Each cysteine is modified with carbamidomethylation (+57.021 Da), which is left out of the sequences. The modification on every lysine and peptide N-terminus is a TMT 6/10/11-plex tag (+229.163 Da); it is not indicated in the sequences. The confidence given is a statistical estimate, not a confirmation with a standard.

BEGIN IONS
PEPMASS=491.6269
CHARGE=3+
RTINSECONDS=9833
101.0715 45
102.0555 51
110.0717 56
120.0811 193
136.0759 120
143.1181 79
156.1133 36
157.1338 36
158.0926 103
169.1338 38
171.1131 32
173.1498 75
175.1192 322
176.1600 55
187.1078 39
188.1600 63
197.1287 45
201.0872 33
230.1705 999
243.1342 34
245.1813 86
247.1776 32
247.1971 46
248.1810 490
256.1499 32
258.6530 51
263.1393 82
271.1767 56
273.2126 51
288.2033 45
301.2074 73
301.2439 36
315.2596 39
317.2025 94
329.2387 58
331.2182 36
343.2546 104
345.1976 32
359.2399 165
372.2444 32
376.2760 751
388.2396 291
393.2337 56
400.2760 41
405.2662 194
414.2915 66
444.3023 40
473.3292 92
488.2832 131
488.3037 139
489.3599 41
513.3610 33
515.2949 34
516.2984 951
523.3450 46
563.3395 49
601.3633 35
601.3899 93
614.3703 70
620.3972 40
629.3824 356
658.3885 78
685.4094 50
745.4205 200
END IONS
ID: SAQLVSGLEALR [high, 99%]
PTMs: only the fixed ones
Theoretical neutral mass: 1471.8561 Da
Error: +1.9 ppm
Intensity explained: 52%
Bond coverage: 11 of 11
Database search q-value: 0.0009
Measured neutral mass: 1471.859 Da
Stretches of unproven order: none
Fragment annotation: imm. Q at 101.0715; imm. E at 102.0555; y_1-NH3 at 158.0926; y_1 at 175.1192; intact tag at 230.1705; y_2-NH3 at 271.1767; y_2 at 288.2033; b_1 at 317.2025; y_3 at 359.2399; b_2 at 388.2396; y_4 at 488.2832; a_3 at 488.3037; b_3 at 516.2984; y_5 at 601.3633; a_4 at 601.3899; b_4 at 629.3824; y_6 at 658.3885; y_7 at 745.4205

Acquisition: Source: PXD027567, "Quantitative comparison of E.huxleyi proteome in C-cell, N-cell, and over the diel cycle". The sample derives from Emiliania huxleyi. enzyme=trypsin. Instrument = Q Exactive HF; fragmentation = HCD.